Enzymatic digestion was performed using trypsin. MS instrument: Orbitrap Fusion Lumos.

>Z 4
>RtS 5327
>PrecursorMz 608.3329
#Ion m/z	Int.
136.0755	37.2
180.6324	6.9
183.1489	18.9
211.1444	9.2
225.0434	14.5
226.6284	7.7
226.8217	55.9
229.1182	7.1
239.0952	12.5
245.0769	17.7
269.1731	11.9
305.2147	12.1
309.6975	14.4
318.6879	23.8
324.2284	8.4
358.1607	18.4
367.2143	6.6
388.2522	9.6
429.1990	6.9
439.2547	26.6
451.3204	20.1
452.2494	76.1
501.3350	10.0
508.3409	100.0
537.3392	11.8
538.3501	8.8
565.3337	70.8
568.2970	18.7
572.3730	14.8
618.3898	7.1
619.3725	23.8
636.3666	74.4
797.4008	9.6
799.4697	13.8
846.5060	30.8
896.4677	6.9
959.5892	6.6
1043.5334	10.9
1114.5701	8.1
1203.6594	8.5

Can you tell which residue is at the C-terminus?
K = lysine.

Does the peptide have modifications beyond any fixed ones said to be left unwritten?
Yes; a TMTpro tag on the N-terminus, oxidation on M1 and a TMTpro tag on K16.

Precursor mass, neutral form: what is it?
2429.302 Da, which is the difference m/z − 1.00728 multiplied by 4.

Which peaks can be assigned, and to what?
451.3204  y1 +K(+304.21)
508.3409  y2 +G
799.4697  y4 +YQ
1043.5334  y6 +DE
1114.5701  y7 +A
452.2494  b1 +(+304.21)-M(+15.99)
565.3337  b2 +I
636.3666  b3 +A
846.5060  b5 +PI
959.5892  b6 +L
1203.6594  b8 +DE
618.3898  y3-H2O
619.3725  y3-NH3
501.3350  b2-CH4SO
572.3730  b3-CH4SO
537.3392  a2
183.1489  int PI-CO
211.1444  int PI
229.1182  int LD
245.0769  int DE
324.2284  int PIL
358.1607  int LDE
429.1990  int DEIA
439.2547  int PILD
568.2970  int PILDE
136.0755  immonium Y
305.2147  tag ion

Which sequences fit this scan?
(+304.21)-M(+15.99)IAPILDEIADEYQGK(+304.21)
Estimated confidence: 99%

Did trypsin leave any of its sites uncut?
No, none.

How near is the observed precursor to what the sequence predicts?
The error is +0.7 ppm relative to the theoretical m/z of 608.3325.